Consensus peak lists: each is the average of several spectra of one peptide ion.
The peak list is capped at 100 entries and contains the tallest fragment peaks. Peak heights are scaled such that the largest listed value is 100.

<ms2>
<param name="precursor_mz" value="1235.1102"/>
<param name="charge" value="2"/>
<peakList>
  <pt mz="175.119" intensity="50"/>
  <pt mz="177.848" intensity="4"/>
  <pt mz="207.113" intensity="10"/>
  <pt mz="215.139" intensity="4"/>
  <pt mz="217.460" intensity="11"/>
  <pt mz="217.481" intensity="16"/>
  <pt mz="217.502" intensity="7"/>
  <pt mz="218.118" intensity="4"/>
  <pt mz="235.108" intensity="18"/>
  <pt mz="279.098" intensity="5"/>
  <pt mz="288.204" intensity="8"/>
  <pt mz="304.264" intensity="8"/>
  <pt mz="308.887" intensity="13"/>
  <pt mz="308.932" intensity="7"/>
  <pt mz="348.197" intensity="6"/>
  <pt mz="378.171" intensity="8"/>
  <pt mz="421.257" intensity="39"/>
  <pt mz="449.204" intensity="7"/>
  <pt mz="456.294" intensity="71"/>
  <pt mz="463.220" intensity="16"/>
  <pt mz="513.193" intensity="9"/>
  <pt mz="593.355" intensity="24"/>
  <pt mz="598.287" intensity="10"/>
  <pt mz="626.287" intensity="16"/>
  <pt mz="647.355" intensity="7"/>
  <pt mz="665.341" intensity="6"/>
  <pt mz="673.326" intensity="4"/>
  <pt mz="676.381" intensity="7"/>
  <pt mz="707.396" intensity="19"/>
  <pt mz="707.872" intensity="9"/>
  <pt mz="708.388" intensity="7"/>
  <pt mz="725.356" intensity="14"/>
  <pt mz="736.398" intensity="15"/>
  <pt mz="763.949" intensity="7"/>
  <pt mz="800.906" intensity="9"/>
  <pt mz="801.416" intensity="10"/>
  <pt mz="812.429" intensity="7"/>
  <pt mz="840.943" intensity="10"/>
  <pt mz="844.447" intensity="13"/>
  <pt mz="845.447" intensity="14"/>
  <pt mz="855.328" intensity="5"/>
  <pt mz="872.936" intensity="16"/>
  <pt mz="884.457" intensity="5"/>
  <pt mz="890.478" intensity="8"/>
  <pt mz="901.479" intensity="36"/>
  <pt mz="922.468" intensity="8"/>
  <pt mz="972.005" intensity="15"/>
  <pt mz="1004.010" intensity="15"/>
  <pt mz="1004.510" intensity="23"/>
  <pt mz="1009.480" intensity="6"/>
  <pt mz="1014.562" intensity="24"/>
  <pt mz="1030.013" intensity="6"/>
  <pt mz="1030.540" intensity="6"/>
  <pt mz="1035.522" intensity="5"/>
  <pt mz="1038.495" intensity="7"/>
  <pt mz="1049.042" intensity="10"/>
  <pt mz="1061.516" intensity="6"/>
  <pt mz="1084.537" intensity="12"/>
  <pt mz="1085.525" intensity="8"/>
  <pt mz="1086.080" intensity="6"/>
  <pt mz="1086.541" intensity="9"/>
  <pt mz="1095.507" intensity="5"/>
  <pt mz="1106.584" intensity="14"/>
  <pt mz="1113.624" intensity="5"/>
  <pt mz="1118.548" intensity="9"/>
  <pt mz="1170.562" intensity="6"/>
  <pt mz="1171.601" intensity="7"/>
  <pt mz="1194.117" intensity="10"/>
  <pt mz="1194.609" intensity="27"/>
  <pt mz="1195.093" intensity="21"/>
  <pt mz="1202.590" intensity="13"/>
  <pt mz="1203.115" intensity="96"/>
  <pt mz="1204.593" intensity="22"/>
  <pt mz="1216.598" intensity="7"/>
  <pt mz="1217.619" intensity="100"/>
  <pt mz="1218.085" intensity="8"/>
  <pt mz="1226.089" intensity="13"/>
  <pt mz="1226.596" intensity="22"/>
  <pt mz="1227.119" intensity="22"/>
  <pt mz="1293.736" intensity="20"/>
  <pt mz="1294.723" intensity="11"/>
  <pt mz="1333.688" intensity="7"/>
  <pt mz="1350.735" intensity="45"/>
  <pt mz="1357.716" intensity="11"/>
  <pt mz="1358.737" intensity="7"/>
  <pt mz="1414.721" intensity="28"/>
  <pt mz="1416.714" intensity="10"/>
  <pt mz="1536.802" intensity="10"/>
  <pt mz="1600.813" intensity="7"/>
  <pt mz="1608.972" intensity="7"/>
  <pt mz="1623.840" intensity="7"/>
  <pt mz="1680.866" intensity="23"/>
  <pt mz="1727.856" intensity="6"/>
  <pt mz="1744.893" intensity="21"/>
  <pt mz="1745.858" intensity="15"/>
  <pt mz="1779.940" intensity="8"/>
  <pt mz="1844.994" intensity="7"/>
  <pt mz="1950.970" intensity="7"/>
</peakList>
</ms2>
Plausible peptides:
* AYIDYVGSWGPM[+15.9949]VLGHNHPAIR, confident
Modifications: oxidation on M12 | Calculated monoisotopic mass: 2468.2059 Da | Cleavages seen: 17 of 21 | From protein: Glutamate-1-semialdehyde 2,1-aminomutase (hemL, P23893) | Order not shown by the fragments: A1-Y2, G7-S8, P11-M12, P19-A20
Labelled peaks: 175.119 is y_1, 207.113 is a_2, 235.108 is b_2, 288.204 is y_2, 348.197 is b_3, 378.171 is int(DYV), 456.294 is y_4, 463.220 is b_4, 593.355 is y_5, 598.287 is a_5, 626.287 is b_5, 707.396 is y_6, 707.872 is y_13++, 708.388 is y_6 isotope, 725.356 is b_6, 800.906 is y_14++, 801.416 is y_14++ isotope, 840.943 is y_16-CH4SO++, 844.447 is y_7, 845.447 is y_7 isotope, 872.936 is y_16++, 884.457 is y_8-NH3, 890.478 is y_17-CH4SO++, 901.479 is y_8, 922.468 is y_17++, 972.005 is y_18-CH4SO++, 1004.010 is y_18++, 1004.510 is y_18++ isotope, 1014.562 is y_9, 1061.516 is y_19++, 1113.624 is y_10, 1203.115 is parent-CH4SO++, 1226.089 is parent-H2O++, 1226.596 is parent-NH3++, 1293.736 is y_12-CH4SO, 1294.723 is y_12-CH4SO isotope, 1350.735 is y_13-CH4SO, 1357.716 is y_12, 1358.737 is y_12 isotope, 1414.721 is y_13, 1536.802 is y_14-CH4SO, 1600.813 is y_14, 1623.840 is y_15-CH4SO, 1680.866 is y_16-CH4SO, 1727.856 is y_16-NH3, 1744.893 is y_16, 1779.940 is y_17-CH4SO

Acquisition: This one is from Escherichia coli. Method used for fragmentation: HCD.